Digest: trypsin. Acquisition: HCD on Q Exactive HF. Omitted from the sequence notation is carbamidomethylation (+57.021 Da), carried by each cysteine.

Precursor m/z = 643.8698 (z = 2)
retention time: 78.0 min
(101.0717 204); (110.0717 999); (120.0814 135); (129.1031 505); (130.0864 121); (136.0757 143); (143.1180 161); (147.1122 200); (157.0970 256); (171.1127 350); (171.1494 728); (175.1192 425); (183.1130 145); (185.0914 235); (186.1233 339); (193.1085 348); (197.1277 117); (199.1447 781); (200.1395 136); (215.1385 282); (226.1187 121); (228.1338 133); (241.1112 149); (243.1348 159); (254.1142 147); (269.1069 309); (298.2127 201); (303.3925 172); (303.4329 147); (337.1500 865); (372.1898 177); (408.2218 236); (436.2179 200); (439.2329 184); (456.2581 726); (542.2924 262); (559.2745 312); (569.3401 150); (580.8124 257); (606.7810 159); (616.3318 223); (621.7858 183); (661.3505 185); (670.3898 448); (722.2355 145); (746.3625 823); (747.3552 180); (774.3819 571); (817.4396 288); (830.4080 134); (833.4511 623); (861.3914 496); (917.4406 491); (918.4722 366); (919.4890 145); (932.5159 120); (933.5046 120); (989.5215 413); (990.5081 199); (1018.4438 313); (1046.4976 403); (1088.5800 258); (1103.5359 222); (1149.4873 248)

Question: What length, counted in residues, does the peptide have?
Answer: Residue count: 13.

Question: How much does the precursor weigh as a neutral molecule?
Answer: A neutral mass of 1285.725 Da follows from (m/z − 1.00728) × 2.

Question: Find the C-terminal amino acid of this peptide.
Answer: It is lysine (K).

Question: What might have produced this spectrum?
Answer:
  VVVATGVNTEIGK [secure]

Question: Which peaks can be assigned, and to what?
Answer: 129.10 = y1-H2O, 130.09 = y1-NH3, 147.11 = y1, 171.15 = a2, 186.12 = y2-H2O, 199.14 = b2, 298.21 = b3, 661.35 = y6, 817.44 = y8, 918.47 = y9, 989.52 = y10, 1088.58 = y11

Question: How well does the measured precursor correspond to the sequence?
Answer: The calculated m/z equals 643.8694; accordingly, the error equals +0.7 ppm.

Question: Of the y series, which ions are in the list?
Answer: y1, y6, y8, y9, y10 and y11.